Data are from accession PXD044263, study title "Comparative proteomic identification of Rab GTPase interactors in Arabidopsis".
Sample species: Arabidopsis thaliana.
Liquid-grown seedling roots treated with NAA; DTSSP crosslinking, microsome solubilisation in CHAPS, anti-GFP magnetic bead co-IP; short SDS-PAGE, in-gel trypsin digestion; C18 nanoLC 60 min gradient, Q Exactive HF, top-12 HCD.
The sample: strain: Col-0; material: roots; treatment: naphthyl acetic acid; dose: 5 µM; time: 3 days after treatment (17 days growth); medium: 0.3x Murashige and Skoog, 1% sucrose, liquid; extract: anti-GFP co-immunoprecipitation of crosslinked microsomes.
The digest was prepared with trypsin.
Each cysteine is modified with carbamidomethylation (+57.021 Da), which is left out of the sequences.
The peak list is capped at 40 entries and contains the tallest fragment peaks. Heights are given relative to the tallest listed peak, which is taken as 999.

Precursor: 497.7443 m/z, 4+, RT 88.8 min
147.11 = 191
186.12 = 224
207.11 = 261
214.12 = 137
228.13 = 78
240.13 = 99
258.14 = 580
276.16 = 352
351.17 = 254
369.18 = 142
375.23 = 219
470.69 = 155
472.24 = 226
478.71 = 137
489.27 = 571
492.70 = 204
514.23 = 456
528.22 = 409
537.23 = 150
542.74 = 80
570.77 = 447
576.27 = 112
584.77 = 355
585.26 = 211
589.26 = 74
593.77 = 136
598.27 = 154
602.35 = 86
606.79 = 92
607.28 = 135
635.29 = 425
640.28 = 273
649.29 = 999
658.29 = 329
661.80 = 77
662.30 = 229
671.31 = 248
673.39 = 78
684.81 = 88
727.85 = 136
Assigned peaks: 147.11 is y1 +K, 276.16 is y2 +E, 375.23 is y3 +V, 489.27 is y4 +N, 602.35 is y5 +L, 673.39 is y6 +A, 606.79 is y11^2, 671.31 is y12^2 +E, 727.85 is y13^2 +I, 258.14 is y2-H2O, 472.24 is y4-NH3, 662.30 is y12-H2O^2, 369.18 is b4-H2O
Hits:
  EGLSFIETSALEALNVEK plus a calcium ion in place of two protons (+37.947 Da), site not determined (probable, 90%)
Neutral mass: 1986.948 Da